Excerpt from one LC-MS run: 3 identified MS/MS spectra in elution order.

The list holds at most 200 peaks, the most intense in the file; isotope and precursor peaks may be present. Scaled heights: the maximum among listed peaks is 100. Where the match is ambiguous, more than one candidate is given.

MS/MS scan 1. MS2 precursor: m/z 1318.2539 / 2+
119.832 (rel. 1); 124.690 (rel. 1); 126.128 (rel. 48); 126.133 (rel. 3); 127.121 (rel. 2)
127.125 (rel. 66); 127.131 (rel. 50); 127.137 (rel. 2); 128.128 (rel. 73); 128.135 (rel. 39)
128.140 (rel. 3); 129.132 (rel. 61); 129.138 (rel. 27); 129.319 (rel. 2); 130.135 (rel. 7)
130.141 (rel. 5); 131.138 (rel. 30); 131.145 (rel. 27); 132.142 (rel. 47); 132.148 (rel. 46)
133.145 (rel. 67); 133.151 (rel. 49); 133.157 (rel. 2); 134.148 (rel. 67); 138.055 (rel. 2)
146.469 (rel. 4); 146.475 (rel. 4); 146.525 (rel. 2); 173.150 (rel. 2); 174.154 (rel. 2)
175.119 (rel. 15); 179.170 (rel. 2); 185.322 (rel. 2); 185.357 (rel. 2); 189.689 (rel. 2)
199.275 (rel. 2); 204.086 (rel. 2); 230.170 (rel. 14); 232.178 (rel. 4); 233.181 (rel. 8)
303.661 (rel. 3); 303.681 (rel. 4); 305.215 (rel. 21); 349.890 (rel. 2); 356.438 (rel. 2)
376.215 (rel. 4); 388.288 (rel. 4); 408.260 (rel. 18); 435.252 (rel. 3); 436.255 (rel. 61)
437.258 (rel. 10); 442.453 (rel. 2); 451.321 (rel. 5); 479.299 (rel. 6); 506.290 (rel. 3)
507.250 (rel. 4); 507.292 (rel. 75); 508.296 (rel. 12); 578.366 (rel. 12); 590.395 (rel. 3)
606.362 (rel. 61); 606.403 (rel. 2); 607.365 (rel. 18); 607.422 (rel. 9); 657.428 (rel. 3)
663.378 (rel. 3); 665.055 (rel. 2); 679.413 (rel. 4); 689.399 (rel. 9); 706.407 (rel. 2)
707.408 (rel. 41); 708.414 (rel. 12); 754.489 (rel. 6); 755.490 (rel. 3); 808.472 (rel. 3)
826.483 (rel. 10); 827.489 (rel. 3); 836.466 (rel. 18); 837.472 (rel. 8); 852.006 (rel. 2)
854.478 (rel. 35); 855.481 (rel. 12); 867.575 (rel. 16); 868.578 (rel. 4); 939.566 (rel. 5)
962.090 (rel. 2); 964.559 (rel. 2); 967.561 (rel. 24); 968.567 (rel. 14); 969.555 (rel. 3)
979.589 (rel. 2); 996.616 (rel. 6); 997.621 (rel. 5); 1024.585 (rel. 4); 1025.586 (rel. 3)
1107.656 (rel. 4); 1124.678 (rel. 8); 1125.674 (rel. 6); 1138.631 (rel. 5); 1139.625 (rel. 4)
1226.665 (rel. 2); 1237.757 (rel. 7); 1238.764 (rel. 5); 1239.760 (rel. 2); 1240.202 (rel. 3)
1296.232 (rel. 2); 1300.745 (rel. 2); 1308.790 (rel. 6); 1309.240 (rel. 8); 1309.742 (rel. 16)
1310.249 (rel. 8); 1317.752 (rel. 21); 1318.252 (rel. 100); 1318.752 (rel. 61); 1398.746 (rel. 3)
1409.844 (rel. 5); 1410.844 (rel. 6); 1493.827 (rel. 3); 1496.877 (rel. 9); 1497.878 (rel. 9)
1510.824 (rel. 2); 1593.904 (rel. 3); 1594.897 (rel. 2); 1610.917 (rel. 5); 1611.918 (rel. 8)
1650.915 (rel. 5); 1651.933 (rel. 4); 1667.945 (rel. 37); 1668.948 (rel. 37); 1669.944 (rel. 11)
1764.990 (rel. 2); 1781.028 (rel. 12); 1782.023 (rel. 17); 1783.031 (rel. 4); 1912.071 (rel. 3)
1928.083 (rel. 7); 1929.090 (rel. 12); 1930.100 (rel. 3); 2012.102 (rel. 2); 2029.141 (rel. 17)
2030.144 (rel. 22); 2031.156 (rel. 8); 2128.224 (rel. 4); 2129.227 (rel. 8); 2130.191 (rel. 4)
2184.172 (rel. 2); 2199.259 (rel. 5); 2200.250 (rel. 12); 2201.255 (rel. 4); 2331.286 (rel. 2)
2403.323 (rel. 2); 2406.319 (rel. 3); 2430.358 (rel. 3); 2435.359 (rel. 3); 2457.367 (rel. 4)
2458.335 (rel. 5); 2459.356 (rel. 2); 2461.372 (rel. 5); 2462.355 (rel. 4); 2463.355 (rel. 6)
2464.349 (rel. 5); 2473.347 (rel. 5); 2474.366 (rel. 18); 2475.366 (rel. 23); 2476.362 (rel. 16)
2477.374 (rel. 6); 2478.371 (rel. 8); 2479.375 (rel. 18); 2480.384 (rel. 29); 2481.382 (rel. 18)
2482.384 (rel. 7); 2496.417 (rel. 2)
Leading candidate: (tmtpro)-MAVTFIGNSTAIQELFK(tmtpro)R with an M+1 precursor
Probability: 99%
Elemental formula: C107[13C]14H198N26[15N]4O32S; Calculated mass: 2633.4860 Da; Share of listed intensity explained: 84%; Bonds covered: 17 of 17; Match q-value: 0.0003; Stretches of unproven order: none
Annotation: 1318.252 precursor(2+)+i | 507.292 b2 | 128.128 tag reporter | 133.145 tag reporter | 134.148 tag reporter | 127.125 tag reporter | 436.255 b1 | 606.362 b3 | 1318.752 precursor(2+)+2i | 129.132 tag reporter | 127.131 tag reporter | 133.151 tag reporter | 126.128 tag reporter | 132.142 tag reporter | 132.148 tag reporter | 707.408 b4 | 128.135 tag reporter | 1668.948 y12+i | 1667.945 y12 | 854.478 b5 | 131.138 tag reporter | 129.138 tag reporter | 131.145 tag reporter | 967.561 b6 | 2030.144 y15+i | 1317.752 precursor(2+) | 305.215 cleaved tag | 607.365 b3+i | 408.260 a1 | 836.466 b5-H2O | 2029.141 y15 | 1782.023 y13+i | 1309.742 precursor-NH3(2+)+i | 867.575 y4 | 175.119 y1 | 968.567 b6+i | 1781.028 y13 | 578.366 a3 | 708.414 b4+i | 2200.250 y17+i | 855.481 b5+i | 508.296 b2+i | 1929.090 y14+i | 1669.944 y12+2i | 437.258 b1+i | 826.483 a5 | 1496.877 y10 | 1497.878 y10+i | 689.399 b4-H2O | 607.422 y2 | 1310.249 precursor-NH3(2+)+2i | 2031.156 y15+2i | 1124.678 y6 | 1309.240 precursor-NH3(2+) | 2129.227 y16+i | 837.472 b5-H2O+i | 1611.918 y11+i | 1237.757 y7 | 130.135 tag reporter | 1928.083 y14 | 754.489 y3 | 996.616 y5 | 1308.790 y8 | 1410.844 y9+i | 1125.674 y6+i | 479.299 a2 | 1409.844 y9 | 130.141 tag reporter | 939.566 a6 | 1138.631 b8 | 1238.764 y7+i | 2199.259 y17 | 1610.917 y11 | 1650.915 y12-NH3 | 997.621 y5+i | 1024.585 b7 | 1107.656 y6-NH3 | 1139.625 b8+i | 679.413 a4 | 868.578 y4+i | 1783.031 y13+2i | 2128.224 y16 | 2201.255 y17+2i | 1930.100 y14+2i | 827.489 a5+i | 1025.586 b7+i | 126.133 tag reporter | 590.395 y2-NH3 | 128.140 tag reporter | 1593.904 y11-NH3 | 755.490 y3+i | 1510.824 b12 | 1594.897 y11-NH3+i | 2012.102 y15-NH3 | 133.157 tag reporter | 127.137 tag reporter | 1239.760 y7+2i | 979.589 y5-NH3 | 964.559 y14(2+) | 127.121 tag reporter

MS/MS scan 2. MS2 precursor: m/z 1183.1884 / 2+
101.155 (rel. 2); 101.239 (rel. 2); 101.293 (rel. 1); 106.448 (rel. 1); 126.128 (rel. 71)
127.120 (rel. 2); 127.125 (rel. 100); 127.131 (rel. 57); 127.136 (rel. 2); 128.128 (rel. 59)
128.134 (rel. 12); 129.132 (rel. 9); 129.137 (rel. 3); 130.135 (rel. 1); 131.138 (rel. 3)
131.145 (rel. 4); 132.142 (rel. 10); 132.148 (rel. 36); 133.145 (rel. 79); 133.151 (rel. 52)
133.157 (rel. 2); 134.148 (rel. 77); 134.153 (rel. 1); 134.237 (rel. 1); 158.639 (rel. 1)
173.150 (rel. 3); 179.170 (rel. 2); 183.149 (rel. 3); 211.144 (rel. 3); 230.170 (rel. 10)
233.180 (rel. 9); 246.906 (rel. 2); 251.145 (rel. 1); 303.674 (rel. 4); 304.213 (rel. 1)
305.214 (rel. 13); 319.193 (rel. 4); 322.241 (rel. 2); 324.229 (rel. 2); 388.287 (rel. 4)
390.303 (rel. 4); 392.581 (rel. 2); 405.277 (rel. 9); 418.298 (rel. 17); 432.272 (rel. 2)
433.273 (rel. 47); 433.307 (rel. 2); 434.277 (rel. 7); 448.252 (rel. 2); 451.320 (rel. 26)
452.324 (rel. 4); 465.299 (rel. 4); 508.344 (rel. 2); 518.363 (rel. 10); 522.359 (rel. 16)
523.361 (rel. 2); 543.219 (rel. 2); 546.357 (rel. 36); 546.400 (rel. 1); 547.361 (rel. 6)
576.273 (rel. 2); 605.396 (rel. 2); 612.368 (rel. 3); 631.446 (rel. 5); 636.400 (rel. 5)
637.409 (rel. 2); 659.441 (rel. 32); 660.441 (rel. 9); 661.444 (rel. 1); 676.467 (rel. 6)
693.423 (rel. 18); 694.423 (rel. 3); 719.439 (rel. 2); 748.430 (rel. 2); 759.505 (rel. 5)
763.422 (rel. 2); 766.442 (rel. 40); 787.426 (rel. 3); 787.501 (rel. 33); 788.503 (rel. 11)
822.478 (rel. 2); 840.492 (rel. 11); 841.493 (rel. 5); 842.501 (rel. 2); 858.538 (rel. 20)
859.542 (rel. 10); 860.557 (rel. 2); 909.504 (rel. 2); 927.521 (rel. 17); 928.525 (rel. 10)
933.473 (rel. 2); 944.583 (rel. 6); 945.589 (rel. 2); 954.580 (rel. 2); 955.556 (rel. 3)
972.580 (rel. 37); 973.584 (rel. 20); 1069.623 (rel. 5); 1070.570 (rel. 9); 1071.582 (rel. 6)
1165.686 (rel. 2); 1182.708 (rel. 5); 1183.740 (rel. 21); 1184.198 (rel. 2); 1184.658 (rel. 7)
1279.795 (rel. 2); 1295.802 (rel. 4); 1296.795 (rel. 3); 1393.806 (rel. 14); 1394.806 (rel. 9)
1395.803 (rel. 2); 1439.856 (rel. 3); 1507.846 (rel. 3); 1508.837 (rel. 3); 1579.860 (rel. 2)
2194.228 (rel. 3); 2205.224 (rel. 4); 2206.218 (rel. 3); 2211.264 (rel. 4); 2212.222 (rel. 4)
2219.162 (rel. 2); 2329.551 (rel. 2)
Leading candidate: (tmtpro)-QLLQANPILE(me)SFGNAK(tmtpro)
Probability: 90%
Elemental formula: C95[13C]14H179N23[15N]4O30; Calculated mass: 2364.3662 Da; Precursor error: -1.7 ppm; Share of listed intensity explained: 82%; Bonds covered: 14 of 15; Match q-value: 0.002; Stretches of unproven order: none
Annotation: 127.125 tag reporter | 133.145 tag reporter | 134.148 tag reporter | 126.128 tag reporter | 128.128 tag reporter | 127.131 tag reporter | 133.151 tag reporter | 433.273 b1 | 972.580 b6 | 546.357 b2 | 132.148 tag reporter | 787.501 b4 | 659.441 b3 | 451.320 y1 | 858.538 b5 | 973.584 b6+i | 693.423 y4 | 927.521 y6 | 522.359 y2 | 1393.806 y10 | 305.214 cleaved tag | 128.134 tag reporter | 788.503 b4+i | 840.492 y5 | 859.542 b5+i | 928.525 y6+i | 132.142 tag reporter | 518.363 a2 | 1394.806 y10+i | 129.132 tag reporter | 405.277 a1 | 660.441 b3+i | 434.277 b1+i | 547.361 b2+i | 944.583 a6 | 636.400 y3 | 631.446 a3 | 1069.623 b7 | 841.493 y5+i | 759.505 a4 | 131.145 tag reporter | 452.324 y1+i | 1295.802 b9 | 1296.795 b9+i | 694.423 y4+i | 955.556 b6-NH3 | 131.138 tag reporter | 1507.846 y11 | 211.144 internal-PI | 129.137 tag reporter | 1508.837 y11+i | 183.149 internal-PI-CO | 1395.803 y10+2i | 127.120 tag reporter | 433.307 y1-H2O | 1165.686 b8-NH3 | 945.589 a6+i | 324.229 internal-PIL | 909.504 y6-H2O | 133.157 tag reporter | 523.361 y2+i | 842.501 y5+2i | 127.136 tag reporter | 637.409 y3+i | 661.444 b3+2i | 130.135 tag reporter | 134.153 tag reporter

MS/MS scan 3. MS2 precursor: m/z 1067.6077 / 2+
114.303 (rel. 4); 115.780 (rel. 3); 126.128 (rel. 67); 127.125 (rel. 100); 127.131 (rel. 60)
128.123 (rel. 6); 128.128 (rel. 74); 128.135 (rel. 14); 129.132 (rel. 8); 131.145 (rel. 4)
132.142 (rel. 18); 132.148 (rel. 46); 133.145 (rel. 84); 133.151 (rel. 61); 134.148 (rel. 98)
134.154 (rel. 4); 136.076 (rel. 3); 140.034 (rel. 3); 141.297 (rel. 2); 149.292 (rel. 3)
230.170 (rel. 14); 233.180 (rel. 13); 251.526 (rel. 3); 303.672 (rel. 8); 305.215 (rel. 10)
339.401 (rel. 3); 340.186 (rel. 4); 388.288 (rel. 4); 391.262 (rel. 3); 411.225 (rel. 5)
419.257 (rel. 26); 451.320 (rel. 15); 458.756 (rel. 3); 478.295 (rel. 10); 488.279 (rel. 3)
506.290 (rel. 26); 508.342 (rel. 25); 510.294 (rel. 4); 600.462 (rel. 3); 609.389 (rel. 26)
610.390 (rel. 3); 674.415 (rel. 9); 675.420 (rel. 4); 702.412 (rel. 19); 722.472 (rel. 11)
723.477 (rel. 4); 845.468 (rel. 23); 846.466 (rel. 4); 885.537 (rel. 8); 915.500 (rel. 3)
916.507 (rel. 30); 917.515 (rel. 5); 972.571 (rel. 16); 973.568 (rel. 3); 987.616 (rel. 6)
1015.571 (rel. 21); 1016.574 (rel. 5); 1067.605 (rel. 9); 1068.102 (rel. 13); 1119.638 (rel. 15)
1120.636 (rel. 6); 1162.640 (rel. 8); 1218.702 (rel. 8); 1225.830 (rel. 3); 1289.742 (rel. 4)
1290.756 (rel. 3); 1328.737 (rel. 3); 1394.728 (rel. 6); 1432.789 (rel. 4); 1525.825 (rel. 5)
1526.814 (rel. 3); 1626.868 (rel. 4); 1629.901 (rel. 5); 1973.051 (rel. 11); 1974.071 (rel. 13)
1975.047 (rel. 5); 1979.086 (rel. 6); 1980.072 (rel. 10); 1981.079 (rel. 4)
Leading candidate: (tmtpro)-NSPVE(me)AVFSYLTGK(tmtpro)
Probability: 90%
Elemental formula: C86[13C]14H158N18[15N]4O28; Calculated mass: 2133.1967 Da; Precursor error: +1.9 ppm; Share of listed intensity explained: 88%; Bonds covered: 12 of 13; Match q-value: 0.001; Stretches of unproven order: P3-V4
Annotation: 127.125 tag reporter | 134.148 tag reporter | 133.145 tag reporter | 128.128 tag reporter | 126.128 tag reporter | 133.151 tag reporter | 127.131 tag reporter | 132.148 tag reporter | 916.507 b6 | 506.290 b2 | 419.257 b1 | 609.389 y3 | 508.342 y2 | 845.468 b5 | 1015.571 b7 | 702.412 b4 | 132.142 tag reporter | 972.571 y6 | 451.320 y1 | 1119.638 y7 | 128.135 tag reporter | 1068.102 precursor(2+)+i | 722.472 y4 | 305.215 cleaved tag | 478.295 a2 | 674.415 a4 | 1067.605 precursor(2+) | 885.537 y5 | 1218.702 y8 | 129.132 tag reporter | 1162.640 b8 | 128.123 tag reporter | 1394.728 b10-H2O | 1120.636 y7+i | 917.515 b6+i | 1525.825 b11 | 411.225 internal-PVE(me)A | 1016.574 b7+i | 1626.868 b12 | 134.154 tag reporter | 340.186 internal-PVE(me) | 1289.742 y9 | 723.477 y4+i | 846.466 b5+i | 131.145 tag reporter | 510.294 internal-PVE(me)AV | 1432.789 y10 | 675.420 a4+i | 610.390 y3+i | 391.262 a1 | 488.279 b2-H2O | 973.568 y6+i | 136.076 Y immonium | 1290.756 y9+i

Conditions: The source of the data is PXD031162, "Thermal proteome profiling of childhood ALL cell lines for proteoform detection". Taxon: Homo sapiens. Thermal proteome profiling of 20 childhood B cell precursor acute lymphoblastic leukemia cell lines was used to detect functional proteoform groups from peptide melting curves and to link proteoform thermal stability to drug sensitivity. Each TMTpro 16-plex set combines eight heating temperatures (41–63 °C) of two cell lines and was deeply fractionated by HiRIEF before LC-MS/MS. Experimental condition: material: cells; health: childhood B cell precursor acute lymphoblastic leukemia; extract: soluble protein after heat treatment; fraction: 56. Protein cleavage by trypsin. Acquisition details: instrument Q Exactive HF, fragmentation HCD.